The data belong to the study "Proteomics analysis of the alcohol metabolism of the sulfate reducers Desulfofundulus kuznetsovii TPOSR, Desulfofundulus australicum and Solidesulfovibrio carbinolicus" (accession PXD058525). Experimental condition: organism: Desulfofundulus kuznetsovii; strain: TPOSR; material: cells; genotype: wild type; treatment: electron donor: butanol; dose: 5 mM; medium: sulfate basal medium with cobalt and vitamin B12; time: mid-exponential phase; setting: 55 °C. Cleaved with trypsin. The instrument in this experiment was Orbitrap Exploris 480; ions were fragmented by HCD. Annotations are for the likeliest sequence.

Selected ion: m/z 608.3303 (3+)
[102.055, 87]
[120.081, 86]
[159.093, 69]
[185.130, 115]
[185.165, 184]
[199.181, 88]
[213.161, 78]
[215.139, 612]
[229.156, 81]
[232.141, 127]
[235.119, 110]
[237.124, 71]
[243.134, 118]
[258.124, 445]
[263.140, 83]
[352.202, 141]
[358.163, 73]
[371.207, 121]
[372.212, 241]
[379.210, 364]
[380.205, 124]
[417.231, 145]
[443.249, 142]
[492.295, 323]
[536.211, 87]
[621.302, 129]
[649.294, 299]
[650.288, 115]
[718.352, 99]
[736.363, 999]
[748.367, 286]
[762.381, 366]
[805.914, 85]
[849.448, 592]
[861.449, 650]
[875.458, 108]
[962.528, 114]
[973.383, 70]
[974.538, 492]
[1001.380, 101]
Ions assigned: 102.055 Imm-E | 120.081 Imm-F | 185.165 a2 | 213.161 b2 | 215.139 internal LE-28 | 232.141 y2 | 235.119 internal PH | 243.134 internal LE | 358.163 internal LED | 379.210 y3 | 492.295 y4 | 536.211 internal PHEDG | 649.294 internal PHEDGI | 718.352 y6-18 | 736.363 y6 | 748.367 b7 | 805.914 y14^2 | 849.448 y7 | 861.449 b8 | 962.528 y8 | 974.538 b9
Possible sequences: {"VIPHEDGILLEDIFGR": 0.70, "VIPHEDGLLLEDIFGR": 0.30}
Neutral mass: 1821.969 Da